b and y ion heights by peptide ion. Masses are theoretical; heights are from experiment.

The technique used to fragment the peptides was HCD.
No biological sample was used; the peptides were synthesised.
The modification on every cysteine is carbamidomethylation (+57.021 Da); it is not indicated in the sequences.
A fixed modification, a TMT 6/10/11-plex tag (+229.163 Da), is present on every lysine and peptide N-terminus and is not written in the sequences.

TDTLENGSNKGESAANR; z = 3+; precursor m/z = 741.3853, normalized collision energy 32
```text
888.956  100 = y15^2
1024.518  88 = b16^2
446.245  85 = b2
852.944  62 = b12^2
717.368  60 = y12^2
175.119  51 = y1
518.268  44 = y5
789.419  43 = b5
946.469  34 = y16^2
759.912  30 = b10^2
967.497  30 = b15^2
704.332  25 = y7
547.292  23 = b3
931.978  23 = b14^2
838.432  22 = y14^2
896.460  22 = b13^2
781.890  20 = y13^2
331.218  19 = b1
903.462  16 = b6
531.299  13 = y8^2
588.320  12 = y9^2
788.423  11 = b11^2
1047.516  8 = b8
431.236  7 = y4
631.836  7 = y10^2
960.484  7 = b7
360.199  6 = y3
289.162  5 = y2
1161.558  5 = b9
647.311  4 = y6
1319.687  4 = y11
1061.590  3 = y8
```

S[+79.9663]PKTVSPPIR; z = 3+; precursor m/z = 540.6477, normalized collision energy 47
```text
175.119  100 = y1
482.309  39 = y4
612.387  25 = y9^2
569.341  21 = y5
397.169  18 = b1
668.409  16 = y6
769.457  13 = y7
426.243  11 = b3^2
385.256  10 = y3
288.203  4 = y2
563.861  4 = y8^2
241.658  1 = y4^2
526.301  1 = b5^2
```

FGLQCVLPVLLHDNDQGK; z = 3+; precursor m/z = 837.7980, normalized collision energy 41
```text
835.433  100 = b5
675.403  84 = b4
934.502  81 = b6
561.356  69 = y3
547.344  65 = b3
1047.586  63 = b7
433.297  51 = y2
905.453  48 = y6
790.426  42 = y5
434.260  33 = b2
376.276  28 = y1
1042.511  27 = y7
521.759  23 = y7^2
377.239  19 = b1
1155.596  8 = y8
1243.707  8 = b9
1144.639  3 = b8
1268.680  3 = y9
1356.791  3 = b10
1464.801  3 = y11
578.301  2 = y8^2
```

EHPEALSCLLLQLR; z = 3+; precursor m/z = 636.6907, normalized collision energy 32
```text
397.206  100 = b5^2
496.272  69 = b2
361.687  60 = b4^2
1002.576  58 = y8
642.430  41 = y5
915.544  32 = y7
529.346  31 = y4
755.514  28 = y6
453.748  24 = b6^2
497.264  24 = b7^2
1186.698  18 = y10
416.262  14 = y3
1115.661  14 = y9
577.279  13 = b8^2
793.404  13 = b5
633.821  10 = b9^2
359.213  9 = b1
706.900  9 = y12^2
175.119  8 = y1
906.488  8 = b6
722.367  7 = b4
288.203  6 = y2
690.363  6 = b10^2
458.276  3 = y7^2
993.520  3 = b7
1315.740  3 = y11
248.639  2 = b2^2
297.166  2 = b3^2
810.935  1 = b12^2
1153.551  1 = b8
1266.635  1 = b9
```

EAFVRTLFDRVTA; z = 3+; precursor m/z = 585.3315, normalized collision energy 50
```text
430.250  100 = b2
577.318  81 = b3
359.213  66 = b1
654.861  33 = b9^2
446.272  31 = y4
676.387  21 = b4
191.103  17 = y2
708.367  15 = y6
416.748  14 = b5^2
821.452  12 = y7
467.271  9 = b6^2
561.299  9 = y5
922.499  9 = y8
523.813  5 = b7^2
```

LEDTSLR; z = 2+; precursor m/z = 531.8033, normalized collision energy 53
```text
175.119  100 = y1
476.283  59 = y4
587.324  41 = b3
343.254  29 = b1
472.297  28 = b2
288.203  17 = y2
591.310  8 = y5
688.371  7 = b4
375.235  6 = y3
720.352  2 = y6
775.404  2 = b5
```

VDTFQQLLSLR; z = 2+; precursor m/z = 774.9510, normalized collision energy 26
```text
444.266  100 = b2
1105.636  71 = y9
329.239  48 = b1
1220.663  42 = y10
175.119  35 = y1
1174.667  23 = b8
1061.583  17 = b7
948.499  16 = b6
375.235  14 = y3
820.440  13 = b5
692.382  12 = b4
1004.589  12 = y8
545.313  11 = b3
857.520  11 = y7
729.462  10 = y6
1261.699  8 = b9
1374.783  8 = b10
488.319  5 = y4
601.403  5 = y5
288.203  3 = y2
```

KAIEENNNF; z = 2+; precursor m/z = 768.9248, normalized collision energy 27
```text
686.385  100 = b8^2
629.364  43 = b7^2
572.342  14 = b6^2
515.321  12 = b5^2
450.800  11 = b4^2
1029.635  10 = b5
900.592  9 = b4
587.428  7 = b1
771.549  7 = b3
1143.677  6 = b6
1257.720  6 = b7
280.129  4 = y2
658.465  3 = b2
394.172  2 = y3
508.215  2 = y4
637.258  2 = y5
766.300  2 = y6
950.421  1 = y8
```

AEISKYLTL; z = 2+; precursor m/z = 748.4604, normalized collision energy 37
```text
632.389  100 = b7^2
575.847  99 = b6^2
430.250  65 = b2
494.316  56 = b5^2
682.913  48 = b8^2
301.207  32 = b1
543.334  30 = b3
953.587  19 = y6
630.366  17 = b4
1066.671  12 = y7
1195.714  10 = y8
866.555  9 = y5
233.150  7 = y2
987.624  2 = b5
1150.687  2 = b6
1263.771  1 = b7
```

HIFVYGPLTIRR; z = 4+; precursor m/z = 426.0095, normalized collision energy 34
```text
488.290  100 = y8^2
367.229  93 = b1
480.313  58 = b2
537.825  52 = y9^2
406.759  49 = y7^2
611.359  23 = y10^2
378.248  18 = y6^2
175.119  17 = y1
627.382  16 = b3
314.194  11 = b3^2
184.118  6 = b1^2
240.660  5 = b2^2
363.729  3 = b4^2
545.352  3 = y4
726.450  3 = b4
812.510  3 = y7
220.150  2 = y5^3
329.722  2 = y5^2
252.501  1 = y6^3
273.180  1 = y4^2
331.220  1 = y2
444.304  1 = y3
473.771  1 = b6^2
658.436  1 = y5
755.489  1 = y6
975.573  1 = y8
```

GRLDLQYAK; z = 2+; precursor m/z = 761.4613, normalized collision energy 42
```text
671.404  100 = b4
376.276  82 = y1
447.313  48 = y2
851.519  30 = y5
443.293  28 = b2
610.376  27 = y3
426.263  22 = y5^2
738.435  14 = y4
556.377  12 = b3
784.488  12 = b5
912.546  10 = b6
336.206  9 = b4^2
1146.647  8 = b8
287.192  7 = b1
966.546  7 = y6
1079.630  7 = y7
456.777  6 = b6^2
538.309  6 = b7^2
```

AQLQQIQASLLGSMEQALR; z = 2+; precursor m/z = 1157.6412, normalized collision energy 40
```text
429.266  100 = b2
798.467  69 = b5
670.409  56 = b4
1403.731  55 = y13
301.207  54 = b1
175.119  40 = y1
542.350  34 = b3
911.551  33 = b6
1275.673  31 = y12
487.299  30 = y4
1039.610  30 = b7
1516.815  28 = y14
891.435  25 = y8
1004.519  24 = y9
1204.635  24 = y11
1644.874  18 = y15
1110.647  16 = b8
1117.603  16 = y10
1197.679  16 = b9
1772.932  15 = y16
1886.016  9 = y17
288.203  7 = y2
359.240  6 = y3
747.382  5 = y6
834.414  5 = y7
1423.847  5 = b11
1310.763  4 = b10
```